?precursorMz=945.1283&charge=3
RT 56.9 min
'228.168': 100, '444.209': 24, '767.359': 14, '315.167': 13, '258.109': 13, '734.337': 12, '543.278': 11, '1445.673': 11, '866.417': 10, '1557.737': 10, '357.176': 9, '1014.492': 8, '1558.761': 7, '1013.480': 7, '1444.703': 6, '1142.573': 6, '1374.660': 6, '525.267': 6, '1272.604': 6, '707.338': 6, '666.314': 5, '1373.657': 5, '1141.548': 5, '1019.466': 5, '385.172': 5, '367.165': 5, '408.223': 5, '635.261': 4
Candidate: SVQEVPASESYVIATMQFVTEEFNK, 99%
Chemical formula: C126H193N29O43S; Theoretical neutral mass: 2832.3528 Da; Intensity explained: 52%; Backbone bonds with an ion: 14 of 24; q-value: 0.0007; Protein's organism: Equus caballus; Termini: one end was not made by the enzyme; Residues whose order the peaks leave open: S1-Q3, P6-S10, Y11-V12, F23-K25
Labelled peaks: [(258.109, "int(QE)"), (315.167, "b3"), (357.176, "int(VQE)"), (385.172, "int(PASE)"), (408.223, "y3"), (444.209, "b4"), (525.267, "b5-H2O"), (543.278, "b5"), (666.314, "y5"), (767.359, "y6"), (866.417, "y7"), (1013.480, "y8"), (1014.492, "b10"), (1141.548, "y9"), (1272.604, "y10"), (1373.657, "y11"), (1374.660, "y11 iso1"), (1444.703, "y12"), (1557.737, "y13")]

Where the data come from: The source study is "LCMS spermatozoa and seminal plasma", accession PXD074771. Source species: Equus caballus. Sample conditions: material: seminal plasma. enzyme=trypsin. The spectra come from Q Exactive HF, and fragmentation was by HCD.